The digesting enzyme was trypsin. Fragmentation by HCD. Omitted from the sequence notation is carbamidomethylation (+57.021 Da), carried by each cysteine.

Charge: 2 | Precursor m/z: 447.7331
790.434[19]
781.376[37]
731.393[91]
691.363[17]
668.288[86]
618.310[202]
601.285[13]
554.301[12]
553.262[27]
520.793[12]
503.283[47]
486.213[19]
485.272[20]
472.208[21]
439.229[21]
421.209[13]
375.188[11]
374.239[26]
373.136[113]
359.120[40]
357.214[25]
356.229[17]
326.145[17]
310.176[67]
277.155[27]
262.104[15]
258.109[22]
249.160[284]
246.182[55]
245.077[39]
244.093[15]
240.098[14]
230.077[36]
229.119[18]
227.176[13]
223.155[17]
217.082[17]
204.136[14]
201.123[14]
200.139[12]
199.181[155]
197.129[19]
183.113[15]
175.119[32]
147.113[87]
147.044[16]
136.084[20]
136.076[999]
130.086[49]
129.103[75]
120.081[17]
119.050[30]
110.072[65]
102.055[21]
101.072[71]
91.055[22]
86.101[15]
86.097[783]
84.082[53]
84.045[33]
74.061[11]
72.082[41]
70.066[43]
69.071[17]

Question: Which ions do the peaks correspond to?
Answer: y(1) (147.113); y(2) (246.182); y(3) (374.239); y(4) (503.283); y(5) (618.310); y(6) (731.393); b(2) (277.155); y(1)-H2O (129.103); y(1)-NH3 (130.086); y(3)-H2O (356.229); y(3)-NH3 (357.214); y(4)-H2O (485.272); y(5)-NH3 (601.285); a(2) (249.160); internal DE-CO (217.082); internal LD (229.119); internal EQ-H2O (240.098); internal DE (245.077); internal EQ (258.109); internal DEQ (373.136); internal DEQV (472.208); immonium V (72.082); immonium E-H2O (84.045); immonium K-NH3 (84.082); immonium L/I (86.097); immonium Q (101.072); immonium E (102.055); immonium Y (136.076)

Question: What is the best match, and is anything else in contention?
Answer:
1. YLDEQVK (0.99)
Likely co-fragmented peptide: ISTHIVHELHR (3+), giving y(1) (175.119); b(2) (201.123); b(4) (439.229); y(4) (554.301); y(5) (691.363); y(6) (790.434)